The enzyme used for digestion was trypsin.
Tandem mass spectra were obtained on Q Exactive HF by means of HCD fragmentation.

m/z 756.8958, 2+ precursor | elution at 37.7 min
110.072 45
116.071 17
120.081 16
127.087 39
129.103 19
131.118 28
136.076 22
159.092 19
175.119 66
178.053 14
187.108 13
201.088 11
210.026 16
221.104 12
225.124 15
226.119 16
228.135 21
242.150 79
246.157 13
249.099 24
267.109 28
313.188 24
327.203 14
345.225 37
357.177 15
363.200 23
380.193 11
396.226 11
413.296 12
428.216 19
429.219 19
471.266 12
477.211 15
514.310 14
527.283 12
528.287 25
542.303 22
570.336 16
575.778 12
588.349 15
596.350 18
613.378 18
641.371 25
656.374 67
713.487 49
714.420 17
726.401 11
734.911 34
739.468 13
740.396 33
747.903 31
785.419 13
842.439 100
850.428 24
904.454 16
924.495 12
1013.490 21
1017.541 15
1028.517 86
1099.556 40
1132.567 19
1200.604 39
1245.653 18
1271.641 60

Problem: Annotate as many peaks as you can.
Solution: 842.439 (y(8)), 1028.517 (y(9)), 242.150 (b(2)), 656.374 (y(6)), 175.119 (y(1)), 1271.641 (y(12)), 1099.556 (y(10)), 1200.604 (y(11)), 345.225 (y(3)), 313.188 (b(3)), 159.092 (imm W), 225.124 (b(2)-NH3), 246.157 (y(2)), 785.419 (y(7)), 396.226 (b(4)-H2O)

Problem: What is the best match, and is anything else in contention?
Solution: LQATAWGEPVDVAR
ID confidence: 99%

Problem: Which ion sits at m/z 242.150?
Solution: The ion observed at m/z 242.150 is b(2). It represents the first 2 residues (LQ), charge 1+.

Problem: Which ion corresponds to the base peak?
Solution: mz=842.439; ion=y(8); description=the last 8 residues (GEPVDVAR), charge 1+

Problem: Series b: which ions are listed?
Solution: b2 and b3.